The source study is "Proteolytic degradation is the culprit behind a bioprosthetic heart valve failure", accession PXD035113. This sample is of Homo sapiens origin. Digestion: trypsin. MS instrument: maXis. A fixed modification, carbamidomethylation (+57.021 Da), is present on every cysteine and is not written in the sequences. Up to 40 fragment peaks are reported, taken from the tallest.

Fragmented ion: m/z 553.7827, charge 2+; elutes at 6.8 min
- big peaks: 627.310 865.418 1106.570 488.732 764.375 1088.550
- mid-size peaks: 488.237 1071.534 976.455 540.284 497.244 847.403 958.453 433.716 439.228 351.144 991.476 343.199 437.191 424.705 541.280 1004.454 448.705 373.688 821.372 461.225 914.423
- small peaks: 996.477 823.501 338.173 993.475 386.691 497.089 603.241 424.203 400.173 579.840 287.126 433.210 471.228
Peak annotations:
| m/z | ion |
|---|---|
| 343.199 | b3 |
| 373.688 | y6-H2O 2+ |
| 424.203 | y7-H2O 2+ |
| 424.705 | y7-NH3 2+ |
| 433.210 | y7 2+ |
| 439.228 | y3 |
| 488.237 | y8-H2O 2+ |
| 488.732 | y8-NH3 2+ |
| 497.244 | y8 2+ |
| 540.284 | y4 |
| 627.310 | y5 |
| 764.375 | y6 |
| 847.403 | y7-H2O |
| 865.418 | y7 |
| 914.423 | b8-H2O |
| 976.455 | y8-NH3 |
| 993.475 | y8 |
Best hit: IQTHSTTYR, probability 0.99
PTMs: none
Calculated mass: 1105.5516 Da
Error: -0.7 ppm
Intensity explained: 62%
Bonds covered: 6 of 8
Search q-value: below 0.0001
Protein's organism: Homo sapiens
Observed mass: 1105.551 Da
Order not shown by the fragments: T7-R9